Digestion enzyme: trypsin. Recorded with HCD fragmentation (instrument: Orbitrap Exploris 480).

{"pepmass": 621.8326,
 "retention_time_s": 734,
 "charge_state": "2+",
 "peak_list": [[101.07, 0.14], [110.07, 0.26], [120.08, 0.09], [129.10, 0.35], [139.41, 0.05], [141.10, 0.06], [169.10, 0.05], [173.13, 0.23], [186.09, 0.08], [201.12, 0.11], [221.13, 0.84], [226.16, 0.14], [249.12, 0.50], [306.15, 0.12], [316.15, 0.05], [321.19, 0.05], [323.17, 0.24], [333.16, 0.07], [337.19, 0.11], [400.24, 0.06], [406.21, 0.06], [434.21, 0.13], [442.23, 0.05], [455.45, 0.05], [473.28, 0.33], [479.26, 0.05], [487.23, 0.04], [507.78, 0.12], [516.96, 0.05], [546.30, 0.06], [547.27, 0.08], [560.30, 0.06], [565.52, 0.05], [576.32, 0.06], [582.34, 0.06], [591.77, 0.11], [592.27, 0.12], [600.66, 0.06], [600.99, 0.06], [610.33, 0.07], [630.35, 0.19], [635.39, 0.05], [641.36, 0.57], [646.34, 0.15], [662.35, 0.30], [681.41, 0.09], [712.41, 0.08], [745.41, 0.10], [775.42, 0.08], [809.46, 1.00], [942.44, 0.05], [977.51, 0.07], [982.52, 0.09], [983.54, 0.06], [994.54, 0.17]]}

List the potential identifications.
TFGQPAPAPAASK (0.99)

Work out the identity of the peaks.
101.07 (imm. Q), 120.08 (imm. F), 129.10 (y1-H2O), 141.10 (internal PA-CO), 169.10 (internal PA), 186.09 (internal GQ), 221.13 (a2), 249.12 (b2), 306.15 (b3), 321.19 (y7²⁺), 337.19 (internal PAPA), 406.21 (a4), 434.21 (b4), 473.28 (y5), 641.36 (y7), 712.41 (y8), 809.46 (y9), 977.51 (y11-NH3), 994.54 (y11)

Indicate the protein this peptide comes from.
Lytic transglycosylase (C3Y92_03135, A0A4P6HH34, Solidesulfovibrio carbinolicus), residues 626 to 638.

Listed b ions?
b2, b3 and b4.

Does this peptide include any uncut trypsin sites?
The peptide contains none.

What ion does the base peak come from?
m/z 809.46 corresponds to y9, i.e. the last 9 residues (PAPAPAASK), charge 1+.